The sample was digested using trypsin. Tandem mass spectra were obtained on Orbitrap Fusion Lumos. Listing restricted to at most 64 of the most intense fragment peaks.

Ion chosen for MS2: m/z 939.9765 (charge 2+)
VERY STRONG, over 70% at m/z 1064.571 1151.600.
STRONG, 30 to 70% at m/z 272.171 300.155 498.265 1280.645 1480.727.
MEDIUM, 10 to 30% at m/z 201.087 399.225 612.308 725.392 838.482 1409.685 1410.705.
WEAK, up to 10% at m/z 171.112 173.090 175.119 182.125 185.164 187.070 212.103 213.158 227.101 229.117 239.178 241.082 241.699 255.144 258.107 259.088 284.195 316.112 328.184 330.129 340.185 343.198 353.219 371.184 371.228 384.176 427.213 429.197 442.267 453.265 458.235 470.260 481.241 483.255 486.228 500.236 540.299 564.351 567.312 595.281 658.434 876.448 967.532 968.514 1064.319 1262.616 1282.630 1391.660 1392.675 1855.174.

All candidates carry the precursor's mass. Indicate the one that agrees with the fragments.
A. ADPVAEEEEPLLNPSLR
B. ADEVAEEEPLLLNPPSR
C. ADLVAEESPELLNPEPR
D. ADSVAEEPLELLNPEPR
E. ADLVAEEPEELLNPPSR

The answer is C, ADLVAEESPELLNPEPR. Matched fragment ions of the b and y series: 2 for A, 4 for B, 15 for C, 8 for D and 9 for E.

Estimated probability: 0.99
Fragment matches:
171.112  internal VA
173.090  internal AE-28
175.119  y1
185.164  internal LV-28
187.070  b2
201.087  internal AE
212.103  internal NP
213.158  internal LV
227.101  internal PE
229.117  internal DL
255.144  y2-17
272.171  y2
284.195  internal LVA
300.155  b3
328.184  internal DLV
330.129  internal AEE
340.185  internal PEL
371.228  a4
399.225  b4
429.197  internal VAEE
442.267  a5
470.260  b5
481.241  y4-17
498.265  y4
567.312  internal PELLN
595.281  y5-17
612.308  y5
725.392  y6
838.482  y7
1064.571  y9
1151.600  y10
1280.645  y11
1409.685  y12
1480.727  y13